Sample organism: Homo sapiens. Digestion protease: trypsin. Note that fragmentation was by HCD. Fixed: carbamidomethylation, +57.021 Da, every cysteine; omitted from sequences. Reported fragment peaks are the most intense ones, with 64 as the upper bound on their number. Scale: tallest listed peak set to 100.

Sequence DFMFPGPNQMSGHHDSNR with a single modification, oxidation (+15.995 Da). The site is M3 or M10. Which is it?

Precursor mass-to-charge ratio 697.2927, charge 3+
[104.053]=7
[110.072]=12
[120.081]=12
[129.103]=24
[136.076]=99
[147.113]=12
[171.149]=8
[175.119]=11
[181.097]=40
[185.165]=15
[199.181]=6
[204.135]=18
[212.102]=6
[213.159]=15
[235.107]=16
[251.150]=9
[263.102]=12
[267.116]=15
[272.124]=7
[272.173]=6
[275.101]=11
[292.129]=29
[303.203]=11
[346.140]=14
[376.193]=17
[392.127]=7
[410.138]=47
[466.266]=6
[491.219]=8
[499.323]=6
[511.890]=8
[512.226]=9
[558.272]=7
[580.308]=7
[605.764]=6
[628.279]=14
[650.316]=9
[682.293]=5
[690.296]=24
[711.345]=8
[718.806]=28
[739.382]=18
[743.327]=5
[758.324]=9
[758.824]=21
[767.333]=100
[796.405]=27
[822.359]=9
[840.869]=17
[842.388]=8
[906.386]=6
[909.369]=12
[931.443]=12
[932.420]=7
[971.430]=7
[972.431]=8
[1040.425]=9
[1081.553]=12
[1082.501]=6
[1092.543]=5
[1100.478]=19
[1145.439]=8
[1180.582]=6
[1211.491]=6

It sits on M3: DFM[Oxidation]FPGPNQMSGHHDSNR. The site that agrees with b3 at 410.138, y13(2+) at 718.806 and y14(2+) at 767.333 is M3 and not M10.

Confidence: very strong
Ions assigned:
  104.053 Imm-M
  110.072 Imm-H
  120.081 Imm-F
  175.119 y1
  235.107 a2
  263.102 b2
  346.140 b3-CH4SO
  376.193 y3
  392.127 b3-H2O
  410.138 b3
  491.219 y4
  628.279 y5
  690.296 y12(2+)
  718.806 y13(2+)
  758.324 y14-H2O(2+)
  758.824 y14-NH3(2+)
  767.333 y14(2+)
  822.359 y7
  840.869 y15(2+)
  1040.425 y9